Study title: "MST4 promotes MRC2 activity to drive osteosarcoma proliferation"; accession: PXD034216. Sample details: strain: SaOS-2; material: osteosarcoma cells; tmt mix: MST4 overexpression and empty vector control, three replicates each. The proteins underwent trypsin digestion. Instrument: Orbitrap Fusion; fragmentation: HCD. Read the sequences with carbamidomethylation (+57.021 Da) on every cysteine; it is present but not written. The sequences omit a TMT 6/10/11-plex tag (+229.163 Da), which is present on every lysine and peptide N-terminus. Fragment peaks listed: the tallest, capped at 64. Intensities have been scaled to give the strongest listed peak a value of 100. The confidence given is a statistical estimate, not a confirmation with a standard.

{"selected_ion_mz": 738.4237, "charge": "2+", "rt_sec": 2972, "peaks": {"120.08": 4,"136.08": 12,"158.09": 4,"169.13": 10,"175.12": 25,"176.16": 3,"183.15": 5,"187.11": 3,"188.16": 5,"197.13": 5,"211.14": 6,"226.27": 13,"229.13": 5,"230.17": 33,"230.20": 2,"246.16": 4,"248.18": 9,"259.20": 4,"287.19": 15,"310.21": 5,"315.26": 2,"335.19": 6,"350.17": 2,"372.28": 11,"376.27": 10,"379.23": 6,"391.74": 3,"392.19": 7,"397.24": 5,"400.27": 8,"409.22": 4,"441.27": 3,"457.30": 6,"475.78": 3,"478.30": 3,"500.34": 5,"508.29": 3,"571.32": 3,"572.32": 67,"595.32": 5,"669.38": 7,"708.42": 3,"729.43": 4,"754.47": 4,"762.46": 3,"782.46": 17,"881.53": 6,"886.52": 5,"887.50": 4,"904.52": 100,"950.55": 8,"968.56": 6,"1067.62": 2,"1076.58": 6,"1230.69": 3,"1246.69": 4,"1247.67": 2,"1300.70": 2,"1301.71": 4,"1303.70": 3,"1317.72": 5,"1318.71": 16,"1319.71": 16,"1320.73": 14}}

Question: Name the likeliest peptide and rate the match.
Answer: GIGDPLVSVYAR (near certain)

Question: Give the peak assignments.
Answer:
136.08  Y immonium
158.09  y1-NH3
175.12  y1
183.15  internal-PL-CO
187.11  internal-VS
211.14  internal-PL
229.13  y2-NH3
230.17  whole tag
246.16  y2
259.20  a1
287.19  b1
310.21  internal-PLV
350.17  internal-SVY
372.28  a2
392.19  y3-NH3
397.24  internal-PLVS
400.27  b2
409.22  y3
457.30  b3
508.29  y4
572.32  b4
595.32  y5
669.38  b5
729.43  p-H2O^2+
754.47  a6
782.46  b6
881.53  b7
886.52  y8-H2O
887.50  y8-NH3
904.52  y8
950.55  b8-H2O
968.56  b8
1067.62  b9
1076.58  y10
1230.69  b10
1301.71  b11

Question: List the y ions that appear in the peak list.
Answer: y1, y2, y3, y4, y5, y8 and y10.

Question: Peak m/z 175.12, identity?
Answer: Peak at m/z 175.12, assigned y1: the last residue (R), charge 1+.

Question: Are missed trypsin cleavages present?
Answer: None were missed.